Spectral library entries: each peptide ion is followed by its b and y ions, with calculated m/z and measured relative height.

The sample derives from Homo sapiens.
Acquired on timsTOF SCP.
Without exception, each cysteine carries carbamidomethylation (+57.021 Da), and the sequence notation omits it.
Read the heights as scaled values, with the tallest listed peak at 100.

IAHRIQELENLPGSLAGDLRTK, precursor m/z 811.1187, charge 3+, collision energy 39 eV
557.814: 100.0 = y11++
602.825: 57.1 = b10++
545.804: 42.0 = b9++
1114.621: 41.6 = y11
322.187: 39.7 = b3
873.515: 37.9 = y8
760.431: 37.0 = y7
632.373: 36.5 = y5
424.741: 33.8 = b7++
871.981: 32.4 = b16++
481.283: 30.6 = b8++
779.920: 30.1 = b14++
736.404: 28.8 = b13++
689.394: 28.3 = y6
360.219: 26.9 = b6++
478.288: 24.2 = b4
848.474: 24.2 = b7
719.431: 22.4 = b6
591.373: 20.5 = b5
517.346: 19.2 = y4
659.367: 17.8 = b11++
1204.643: 17.8 = b10
1317.727: 16.0 = b11
1090.600: 14.6 = b9
614.356: 12.3 = y12++
1017.569: 8.2 = y10

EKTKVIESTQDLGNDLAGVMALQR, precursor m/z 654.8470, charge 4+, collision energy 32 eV
618.339: 100.0 = y5
774.429: 80.2 = y7
487.287: 56.2 = b4
715.380: 53.1 = b13++
699.440: 46.9 = b6
572.814: 43.2 = b10++
829.915: 41.4 = b15++
508.785: 40.1 = b9++
487.299: 38.3 = y4
886.457: 36.4 = b16++
303.178: 35.2 = y2
845.466: 35.2 = y8
828.483: 33.3 = b7
630.328: 31.5 = b11++
416.262: 29.6 = y3
586.356: 29.0 = b5
950.487: 27.1 = b18++
772.402: 23.5 = b14++
717.408: 14.2 = y6
686.870: 13.0 = b12++
258.145: 11.7 = b2

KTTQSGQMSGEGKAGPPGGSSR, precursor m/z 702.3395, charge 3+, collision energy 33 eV
696.333: 100.0 = b14++
560.279: 95.7 = y6
329.169: 70.9 = y7++
457.246: 70.1 = y10++
823.881: 64.1 = y18++
988.958: 58.1 = y21++
485.757: 55.6 = y11++
785.390: 54.7 = y9
657.331: 53.0 = y7
603.310: 47.9 = b6
780.365: 47.9 = y17++
366.188: 47.0 = b7++
546.288: 45.3 = b5
463.226: 42.7 = y5
731.368: 30.8 = b7
913.485: 29.1 = y10
714.353: 27.3 = y8
724.844: 17.1 = b15++
862.409: 17.1 = b8

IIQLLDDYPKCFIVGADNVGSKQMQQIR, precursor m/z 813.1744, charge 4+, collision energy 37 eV
355.234: 100.0 = b3
538.287: 93.3 = y9++
815.920: 72.6 = y15++
737.875: 61.5 = y13++
509.777: 57.0 = y8++
753.887: 53.3 = b12++
402.213: 52.6 = y6++
680.352: 51.9 = b11++
702.357: 48.9 = y12++
581.402: 45.9 = b5
416.262: 43.7 = y3
675.361: 42.2 = y5
288.203: 41.5 = y2
931.514: 41.5 = y7
766.386: 40.7 = y14++
872.462: 38.5 = y16++
1026.012: 38.5 = y18++
544.320: 36.3 = y4
1138.586: 35.5 = y20++
468.318: 34.1 = b4
811.456: 32.6 = b7
644.843: 29.6 = y11++
1090.059: 28.9 = y19++
803.419: 28.1 = y6
945.996: 27.4 = y17++
1075.568: 27.4 = y9
227.175: 17.8 = b2
696.429: 17.0 = b6
974.519: 16.3 = b8
1018.546: 14.8 = y8
1531.765: 14.8 = y14
1174.636: 7.4 = y10
587.822: 6.7 = y10++